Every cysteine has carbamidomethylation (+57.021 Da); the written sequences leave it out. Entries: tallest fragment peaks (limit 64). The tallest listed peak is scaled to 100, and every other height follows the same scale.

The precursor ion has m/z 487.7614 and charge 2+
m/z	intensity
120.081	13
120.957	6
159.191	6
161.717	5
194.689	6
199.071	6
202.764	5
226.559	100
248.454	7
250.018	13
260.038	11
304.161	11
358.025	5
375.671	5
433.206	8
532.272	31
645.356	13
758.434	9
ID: ESLIVEER (confident)
Modified residues: none; Chemical formula: C41H71N11O16; Theoretical neutral mass: 973.5080 Da; Matched intensity: 30%; Backbone bonds with an ion: 5 of 7; Protein: Leucine--tRNA ligase (leuS, A0A1M7RUM5); Protein positions: 739-746; Organism: Fervidobacterium gondwanense; Order not shown by the fragments: E1-S2, E7-R8
Assigned peaks: b2-18 at 199.071, y2 at 304.161, y3 at 433.206, y4 at 532.272, y5 at 645.356, y6 at 758.434

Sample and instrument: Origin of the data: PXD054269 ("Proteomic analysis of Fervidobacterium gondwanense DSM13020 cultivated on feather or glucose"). The biological source of the sample is Fervidobacterium gondwanense DSM 13020. Recorded for this sample: strain: DSM 13020; genome: CP126501. The sample was digested using trypsin. What were the spectra measured on? Orbitrap Exploris 480.